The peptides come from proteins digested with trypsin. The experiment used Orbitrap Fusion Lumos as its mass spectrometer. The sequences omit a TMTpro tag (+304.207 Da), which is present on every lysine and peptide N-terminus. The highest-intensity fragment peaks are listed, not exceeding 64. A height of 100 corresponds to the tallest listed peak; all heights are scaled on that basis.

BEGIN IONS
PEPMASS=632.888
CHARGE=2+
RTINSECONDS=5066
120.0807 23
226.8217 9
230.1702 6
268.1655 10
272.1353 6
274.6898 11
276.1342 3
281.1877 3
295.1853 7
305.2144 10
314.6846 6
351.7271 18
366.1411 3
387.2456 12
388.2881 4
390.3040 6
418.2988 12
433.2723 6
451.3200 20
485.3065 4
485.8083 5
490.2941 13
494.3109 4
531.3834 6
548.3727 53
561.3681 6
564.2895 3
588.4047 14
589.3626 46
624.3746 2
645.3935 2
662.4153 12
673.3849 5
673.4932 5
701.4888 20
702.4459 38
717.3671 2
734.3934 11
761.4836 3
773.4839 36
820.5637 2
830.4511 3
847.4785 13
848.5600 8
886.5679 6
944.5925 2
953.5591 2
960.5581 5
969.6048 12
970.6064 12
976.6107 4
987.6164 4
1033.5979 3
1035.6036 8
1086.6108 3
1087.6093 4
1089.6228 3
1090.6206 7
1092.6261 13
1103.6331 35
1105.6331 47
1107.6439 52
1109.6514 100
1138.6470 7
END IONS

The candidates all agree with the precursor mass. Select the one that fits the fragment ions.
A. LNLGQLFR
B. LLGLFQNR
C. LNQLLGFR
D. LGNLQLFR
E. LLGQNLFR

B.

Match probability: 99%
Fragment assignments: 564.2895 (y4), 734.3934 (y6 +GL), 847.4785 (y7 +L), 418.2988 (b1 +L), 531.3834 (b2 +L), 588.4047 (b3 +G), 701.4888 (b4 +L), 848.5600 (b5 +F), 976.6107 (b6 +Q), 272.1353 (y2-NH3), 717.3671 (y6-NH3), 830.4511 (y7-NH3), 390.3040 (a1), 673.4932 (a4), 820.5637 (a5), 624.3746 (p-NH3++), 120.0807 (imm F), 305.2144 (tag ion)